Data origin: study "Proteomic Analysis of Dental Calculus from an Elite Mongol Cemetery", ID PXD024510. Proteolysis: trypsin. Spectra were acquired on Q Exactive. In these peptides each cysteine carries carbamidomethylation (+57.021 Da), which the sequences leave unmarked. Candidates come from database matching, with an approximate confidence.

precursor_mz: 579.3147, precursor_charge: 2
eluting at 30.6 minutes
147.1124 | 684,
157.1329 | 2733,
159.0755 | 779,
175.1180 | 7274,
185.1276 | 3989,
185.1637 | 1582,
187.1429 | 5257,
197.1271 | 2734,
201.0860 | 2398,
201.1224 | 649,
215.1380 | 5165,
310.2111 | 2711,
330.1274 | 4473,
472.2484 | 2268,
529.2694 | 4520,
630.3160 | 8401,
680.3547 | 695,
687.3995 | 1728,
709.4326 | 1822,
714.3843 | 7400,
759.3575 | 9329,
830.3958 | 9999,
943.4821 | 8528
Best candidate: LTLAETGPAER (confidence 99%)
Mods: none | Chemical formula: C49H84N14O18 | Calculated monoisotopic mass: 1156.6088 Da | Matched intensity: 80% | Bond coverage: 7 of 10 | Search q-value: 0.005 | Measured neutral mass: 1156.615 Da
Ion assignments: [(157.1329, "LA-CO internal"), (159.0755, "TG internal"), (175.1180, "y1+"), (185.1276, "LA internal"), (187.1429, "a2+"), (197.1271, "b2-H2O+"), (201.0860, "AE internal"), (215.1380, "b2+"), (310.2111, "b3-H2O+"), (472.2484, "y4+"), (529.2694, "y5+"), (630.3160, "y6+"), (759.3575, "y7+"), (830.3958, "y8+"), (943.4821, "y9+")]